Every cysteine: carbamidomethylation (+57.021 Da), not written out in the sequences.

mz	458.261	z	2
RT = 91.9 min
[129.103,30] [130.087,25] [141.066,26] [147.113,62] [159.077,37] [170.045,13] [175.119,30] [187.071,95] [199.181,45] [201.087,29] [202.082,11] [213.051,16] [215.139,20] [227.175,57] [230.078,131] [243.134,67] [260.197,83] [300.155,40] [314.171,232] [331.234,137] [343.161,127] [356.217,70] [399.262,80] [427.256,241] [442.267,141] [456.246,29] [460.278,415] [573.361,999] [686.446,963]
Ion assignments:
147.11: y1+
260.20: y2+
331.23: y3+
460.28: y4+
573.36: y5+
686.45: y6+
230.08: b2+
343.16: b3+
456.25: b4+
129.10: y1-H2O+
130.09: y1-NH3+
442.27: y4-H2O+
202.08: a2+
199.18: int LL-CO
201.09: int EA
215.14: int EL-CO
227.18: int LL
243.13: int EL
314.17: int LEA
356.22: int ELL
427.26: int LLEA
Assignment: [+43.0058]-GELLEAIK (80%)
Precursor neutral mass: 914.507 Da

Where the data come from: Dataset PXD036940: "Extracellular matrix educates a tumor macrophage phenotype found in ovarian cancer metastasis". Species of origin: Homo sapiens. Conditions of this sample: clinical group: ovarian cancer metastasis; extract: ECM enrichment, urea solubilization, trypsin digest. Digest: trypsin. Mass spectrometer used: Q Exactive.